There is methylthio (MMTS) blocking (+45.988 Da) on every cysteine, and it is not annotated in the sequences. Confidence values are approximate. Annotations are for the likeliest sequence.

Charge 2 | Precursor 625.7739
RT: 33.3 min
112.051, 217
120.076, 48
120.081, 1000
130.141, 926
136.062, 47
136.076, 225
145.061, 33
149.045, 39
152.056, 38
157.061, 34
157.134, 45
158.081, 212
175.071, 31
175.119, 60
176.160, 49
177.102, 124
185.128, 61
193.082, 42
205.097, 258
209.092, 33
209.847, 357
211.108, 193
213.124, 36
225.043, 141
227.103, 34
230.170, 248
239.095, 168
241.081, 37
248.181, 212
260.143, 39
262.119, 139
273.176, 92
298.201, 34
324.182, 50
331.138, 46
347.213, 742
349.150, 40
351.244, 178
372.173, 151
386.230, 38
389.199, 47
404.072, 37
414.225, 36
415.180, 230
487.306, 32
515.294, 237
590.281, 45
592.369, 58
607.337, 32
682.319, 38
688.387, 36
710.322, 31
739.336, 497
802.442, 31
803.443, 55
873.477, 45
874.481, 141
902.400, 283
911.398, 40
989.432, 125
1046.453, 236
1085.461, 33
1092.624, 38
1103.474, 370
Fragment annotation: 193.082 [y2+ +SS] | 682.319 [y6+] | 739.336 [y7+ +G] | 902.400 [y8+ +Y] | 989.432 [y9+ +S] | 1046.453 [y10+ +G] | 1103.474 [y11+ +G] | 205.097 [b2+ +FG] | 262.119 [b3+ +G] | 349.150 [b4+ +S] | 175.071 [y2-H2O+] | 1085.461 [y11-H2O+] | 331.138 [b4-H2O+] | 177.102 [a2+] | 120.081 [imm(F)] | 136.076 [imm(Y)]
Best candidate: FGGSYGGRFESS, very high, 98%
Elemental formula: C55H75N15O19
Calculated mass: 1249.5364 Da
Mass error: -2.5 ppm
Neutral mass: 1249.533 Da
Specificity: one end was not made by the enzyme
Order not shown by the fragments: G7-E10

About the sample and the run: Source species: Homo sapiens. The study asks how the mitochondrial isoform of human TOP3A is processed. C-terminally tagged TOP3A was induced in Flp-In T-REx 293 cells, and the C-terminal cleavage fragment was pulled down from mitochondria. Its N-termini were labelled with TMT and identified by LC-MS/MS to map the cleavage site. Conditions of this sample: strain: Flp-In T-REx 293; material: mitochondria; genotype: inducible expression of C-terminally tagged wild type TOP3A; time: 2 days induction; extract: affinity pulldown of TOP3A C-terminal cleavage fragment; method: N-terminal TMT labelling, semi-tryptic, Q Exactive HF. The proteins were cleaved with trypsin. These are HCD spectra.